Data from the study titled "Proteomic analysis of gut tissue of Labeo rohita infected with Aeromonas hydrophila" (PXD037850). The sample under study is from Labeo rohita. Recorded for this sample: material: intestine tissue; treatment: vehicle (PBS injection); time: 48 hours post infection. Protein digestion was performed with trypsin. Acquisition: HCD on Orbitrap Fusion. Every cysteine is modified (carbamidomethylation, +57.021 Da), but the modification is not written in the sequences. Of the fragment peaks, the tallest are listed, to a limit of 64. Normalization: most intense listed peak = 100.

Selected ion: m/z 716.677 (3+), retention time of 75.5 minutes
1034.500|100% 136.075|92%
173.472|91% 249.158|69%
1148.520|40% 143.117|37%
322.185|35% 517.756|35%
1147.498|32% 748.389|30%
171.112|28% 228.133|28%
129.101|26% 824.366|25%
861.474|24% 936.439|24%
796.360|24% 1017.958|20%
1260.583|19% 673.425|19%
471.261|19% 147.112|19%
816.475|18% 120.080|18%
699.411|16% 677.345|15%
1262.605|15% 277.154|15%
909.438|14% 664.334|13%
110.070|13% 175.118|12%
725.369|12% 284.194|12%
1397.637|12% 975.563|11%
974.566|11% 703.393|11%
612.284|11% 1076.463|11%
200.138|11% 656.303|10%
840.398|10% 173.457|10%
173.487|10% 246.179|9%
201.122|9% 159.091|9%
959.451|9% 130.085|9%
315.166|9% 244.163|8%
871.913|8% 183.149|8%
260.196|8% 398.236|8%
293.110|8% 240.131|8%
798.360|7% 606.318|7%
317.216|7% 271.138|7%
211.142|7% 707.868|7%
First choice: IYETMLHLAYQECYSVK, very high
Modified residues: only the fixed ones; Elemental formula: C97H146N22O29S2; Matched intensity: 30%; Bonds covered: 10 of 16; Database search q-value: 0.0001; From protein: Phosphorylase b kinase regulatory subunit (ROHU_015029, A0A498NR97); Location: 208-224; Protein's organism: Labeo rohita; Order not shown by the fragments: T4-L6, Y10-E12, C13-S15
Identified fragments: Imm-H (110.070), y1-H2O (129.101), y1-NH3 (130.085), Imm-Y (136.075), y1 (147.112), y2 (246.179), a2 (249.158), b2 (277.154), y5 (656.303), y14²⁺ (871.913), y15²⁺ (936.439), y16²⁺ (1017.958), y8 (1076.463), y9 (1147.498), y10 (1260.583), y11 (1397.637)
Further peaks fit a co-eluting peptide: AVLNPLCQVDFR/2 at m/z 716.38, with b2 (171.112), y1 (175.118), b3 (284.194), y2 (322.185), b4 (398.236), y5 (664.334), y6 (824.366), y8 (1034.500)